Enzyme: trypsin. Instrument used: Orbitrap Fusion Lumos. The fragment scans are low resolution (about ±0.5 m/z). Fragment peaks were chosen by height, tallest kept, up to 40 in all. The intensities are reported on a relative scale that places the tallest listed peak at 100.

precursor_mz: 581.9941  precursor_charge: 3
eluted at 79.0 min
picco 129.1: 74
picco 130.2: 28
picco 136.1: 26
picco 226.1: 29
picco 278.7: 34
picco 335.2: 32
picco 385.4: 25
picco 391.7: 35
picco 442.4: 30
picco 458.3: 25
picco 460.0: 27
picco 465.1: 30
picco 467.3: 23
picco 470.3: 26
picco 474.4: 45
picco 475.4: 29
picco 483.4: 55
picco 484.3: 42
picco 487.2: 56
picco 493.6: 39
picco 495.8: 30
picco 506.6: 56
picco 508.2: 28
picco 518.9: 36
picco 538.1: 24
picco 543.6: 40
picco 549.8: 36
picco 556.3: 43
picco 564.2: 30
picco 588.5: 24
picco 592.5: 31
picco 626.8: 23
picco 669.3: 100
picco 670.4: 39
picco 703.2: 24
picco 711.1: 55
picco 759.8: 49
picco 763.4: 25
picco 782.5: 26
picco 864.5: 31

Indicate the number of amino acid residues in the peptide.
Number of residues: 16.

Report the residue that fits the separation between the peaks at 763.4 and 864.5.
They sit 101.1 apart, and that matches threonine (T) (residue mass 101.0).

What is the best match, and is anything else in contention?
KPPGIVGNTLLS(+79.97)PSRK
Posterior probability: 0.98

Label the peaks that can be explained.
ion	m/z
y4	487.2
y11^2	626.8
b2	226.1
b6	592.5
b8	763.4
b9	864.5
y1-18	129.1
y4-17	470.3
y5-98	556.3
y7-98	782.5
y14-98^2 or y13^2	711.1
precursor-98^3	549.8